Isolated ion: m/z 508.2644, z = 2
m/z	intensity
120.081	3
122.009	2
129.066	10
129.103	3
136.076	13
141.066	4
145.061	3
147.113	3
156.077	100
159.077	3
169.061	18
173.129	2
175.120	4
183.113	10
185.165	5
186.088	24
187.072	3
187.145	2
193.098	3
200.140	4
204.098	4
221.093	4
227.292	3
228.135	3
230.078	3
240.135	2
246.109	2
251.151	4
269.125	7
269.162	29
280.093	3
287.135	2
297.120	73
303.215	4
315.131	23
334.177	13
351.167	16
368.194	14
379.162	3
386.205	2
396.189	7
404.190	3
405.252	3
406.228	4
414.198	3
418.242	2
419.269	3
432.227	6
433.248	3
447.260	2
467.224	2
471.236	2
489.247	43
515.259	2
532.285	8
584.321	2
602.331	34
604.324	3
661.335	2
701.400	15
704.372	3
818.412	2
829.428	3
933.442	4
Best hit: EGQVIGYLH
Match probability: 99%
Modifications: none | Theoretical neutral mass: 1014.5134 Da | Precursor mass error: +0.8 ppm | Intensity explained: 73% | Measured neutral mass: 1014.514 Da | Stretches of unproven order: E1-G2
Ions assigned:
120.081	3	unknown
122.009	2	unknown
129.066	10	unknown
129.103	3	unknown
136.076	13	immonium Y
141.066	4	unknown
145.061	3	unknown
147.113	3	unknown
156.077	100	y1
159.077	3	a2
169.061	18	b2-H2O
173.129	2	unknown
175.120	4	unknown
183.113	10	unknown
185.165	5	unknown
186.088	24	internal GQ
187.072	3	b2
187.145	2	unknown
193.098	3	internal GY-CO
200.140	4	internal QV-CO
204.098	4	unknown
221.093	4	internal GY
227.292	3	unknown
228.135	3	internal QV
230.078	3	unknown
240.135	2	unknown
246.109	2	unknown
251.151	4	y2-H2O
269.125	7	unknown
269.162	29	y2
280.093	3	unknown
287.135	2	a3
297.120	73	b3-H2O
303.215	4	unknown
315.131	23	b3
334.177	13	internal IGY
351.167	16	unknown
368.194	14	unknown
379.162	3	unknown
386.205	2	a4
396.189	7	b4-H2O
404.190	3	unknown
405.252	3	unknown
406.228	4	unknown
414.198	3	b4
418.242	2	unknown
419.269	3	unknown
432.227	6	y3
433.248	3	internal VIGY
447.260	2	internal IGYL
467.224	2	unknown
471.236	2	y4-H2O
489.247	43	y4
515.259	2	unknown
532.285	8	unknown
584.321	2	unknown
602.331	34	y5
604.324	3	unknown
661.335	2	unknown
701.400	15	y6
704.372	3	unknown
818.412	2	unknown
829.428	3	unknown
933.442	4	unknown

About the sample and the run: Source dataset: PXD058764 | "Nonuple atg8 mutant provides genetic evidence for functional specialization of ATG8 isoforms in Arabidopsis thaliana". The analysed material came from Arabidopsis thaliana. The sample: strain: Col-0; material: seedlings, 7-day-old; extract: streptavidin pull-down of biotinylated proteins, on-bead trypsin digest. Proteins were proteolysed with trypsin. Which instrument and fragmentation? Orbitrap Exploris 480 and HCD.